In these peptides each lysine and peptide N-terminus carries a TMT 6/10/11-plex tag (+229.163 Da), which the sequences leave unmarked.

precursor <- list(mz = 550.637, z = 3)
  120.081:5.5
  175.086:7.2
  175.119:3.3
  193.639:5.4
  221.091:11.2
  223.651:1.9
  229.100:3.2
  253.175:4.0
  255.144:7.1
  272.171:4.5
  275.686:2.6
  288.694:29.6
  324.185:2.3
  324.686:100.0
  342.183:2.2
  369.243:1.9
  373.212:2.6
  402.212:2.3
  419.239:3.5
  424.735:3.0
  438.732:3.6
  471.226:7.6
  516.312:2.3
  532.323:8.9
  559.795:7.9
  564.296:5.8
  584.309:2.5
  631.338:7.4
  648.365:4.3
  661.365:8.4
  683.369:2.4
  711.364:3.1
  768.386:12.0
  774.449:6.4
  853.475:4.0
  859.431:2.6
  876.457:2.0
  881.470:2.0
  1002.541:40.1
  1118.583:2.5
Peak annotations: {"imm F": 120.081, "y1+": 175.119, "b1++": 193.639, "int. PM": 229.100, "y2-NH3+": 255.144, "y2+": 272.171, "b3++": 324.686, "int. PMI": 342.183, "b4++": 373.212, "y3-NH3+": 402.212, "y3+": 419.239, "b5++": 438.732, "int. PMIE": 471.226, "b2-NH3+": 516.312, "y4+": 532.323, "b7++": 559.795, "int. PMIEI": 584.309, "b3-NH3+": 631.338, "b3+": 648.365, "y5+": 661.365, "y6+": 774.449, "b5-NH3+": 859.431, "b5+": 876.457, "y8+": 1002.541, "b7+": 1118.583}
Top hit: RFDPMIEIFPR, confident, 99%
PTMs: only the fixed ones; Molecular formula: C74[13C]4H121N18[15N]O18S; Calculated monoisotopic mass: 1648.8962 Da; Protein match: Innexin inx3 (Inx3, Q9VAS7); Protein positions: 230-240; Organism: Drosophila melanogaster; Precursor neutral mass: 1648.889 Da; Order not shown by the fragments: F2-D3

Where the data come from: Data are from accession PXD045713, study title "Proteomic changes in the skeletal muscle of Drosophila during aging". The sample comes from Drosophila melanogaster. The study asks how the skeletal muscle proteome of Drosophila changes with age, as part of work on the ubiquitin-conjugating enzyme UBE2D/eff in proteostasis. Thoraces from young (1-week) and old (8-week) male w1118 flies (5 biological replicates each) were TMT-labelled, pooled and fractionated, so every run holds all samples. Proteins were proteolysed with trypsin. Peptides were fragmented with HCD and the spectra were recorded on Orbitrap Fusion.